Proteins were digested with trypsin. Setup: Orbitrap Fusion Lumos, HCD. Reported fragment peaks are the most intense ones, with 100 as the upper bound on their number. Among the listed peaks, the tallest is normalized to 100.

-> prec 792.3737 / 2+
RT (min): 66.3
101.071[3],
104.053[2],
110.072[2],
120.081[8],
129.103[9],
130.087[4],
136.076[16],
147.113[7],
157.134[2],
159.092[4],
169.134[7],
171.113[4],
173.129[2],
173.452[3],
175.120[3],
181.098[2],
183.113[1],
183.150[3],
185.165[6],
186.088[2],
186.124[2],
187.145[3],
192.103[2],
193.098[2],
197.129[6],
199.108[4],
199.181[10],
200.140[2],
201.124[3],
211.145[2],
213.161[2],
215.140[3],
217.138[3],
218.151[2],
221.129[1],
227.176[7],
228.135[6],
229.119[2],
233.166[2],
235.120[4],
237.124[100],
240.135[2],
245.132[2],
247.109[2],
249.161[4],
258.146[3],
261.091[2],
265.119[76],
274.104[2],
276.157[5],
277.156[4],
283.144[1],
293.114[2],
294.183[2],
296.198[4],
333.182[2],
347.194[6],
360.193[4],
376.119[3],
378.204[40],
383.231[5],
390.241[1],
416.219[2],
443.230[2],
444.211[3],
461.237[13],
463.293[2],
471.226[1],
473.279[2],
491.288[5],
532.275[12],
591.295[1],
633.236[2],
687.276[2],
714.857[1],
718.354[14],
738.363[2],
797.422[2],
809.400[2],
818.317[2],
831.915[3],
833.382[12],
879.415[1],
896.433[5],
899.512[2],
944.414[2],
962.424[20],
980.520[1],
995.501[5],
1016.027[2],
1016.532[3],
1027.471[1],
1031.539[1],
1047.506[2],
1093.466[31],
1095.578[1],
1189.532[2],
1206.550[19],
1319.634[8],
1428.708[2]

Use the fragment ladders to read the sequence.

Precursor m/z = 792.3737, charge = 2+, neutral mass = 1582.733 Da.

Starting from water plus a proton (19.018), the y series reads from the C-terminus:
y1 147.113: +128.095 = K
y2 276.157: +129.044 = E
y3 347.194: +71.037 = A
y4 461.237: +114.043 = N
y5 532.275: +71.038 = A
y6 718.354: +186.079 = W
y7 833.382: +115.028 = D
y8 962.424: +129.042 = E
y9 1093.466: +131.042 = M
y10 1206.550: +113.084 = L/I
y11 1319.634: +113.084 = L/I
From the last y ion up to MH+: 264.11 = a gap (could be T + Y, in either order)

b ladder, read from the N-terminal end, beginning with a proton (1.007):
b2 265.119: +264.112 = a gap (could be T + Y, in either order)
b3 378.204: +113.085 = L/I
b4 491.288: +113.084 = L/I

Combined: <gap 264.112>LLMEDWANAEK. These steps give only the mass of each gap. L is written for L/I.

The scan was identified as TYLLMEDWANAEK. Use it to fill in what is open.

TY accounts for the 264.112 gap (calc. 264.111).
Peptide mass: 1582.734 Da (calculated).

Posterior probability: 99%
Assigned peaks: 104.053: imm. M | 129.103: y1-H2O | 130.087: y1-NH3 | 136.076: imm. Y | 147.113: y1 | 159.092: imm. W | 186.088: internal AN | 199.181: internal LL-CO | 217.138: internal LM-CO | 227.176: internal LL | 237.124: a2 | 245.132: internal LM | 247.109: b2-H2O | 249.161: internal YL-CO | 258.146: y2-H2O | 261.091: internal ME | 265.119: b2 | 276.157: y2 | 277.156: internal YL | 347.194: y3 | 360.193: b3-H2O | 376.119: internal MED | 378.204: b3 | 390.241: internal YLL | 443.230: y4-H2O | 444.211: y4-NH3 | 461.237: y4 | 463.293: a4 | 473.279: b4-H2O | 491.288: b4 | 532.275: y5 | 718.354: y6 | 833.382: y7 | 944.414: y8-H2O | 962.424: y8 | 1093.466: y9 | 1189.532: y10-NH3 | 1206.550: y10 | 1319.634: y11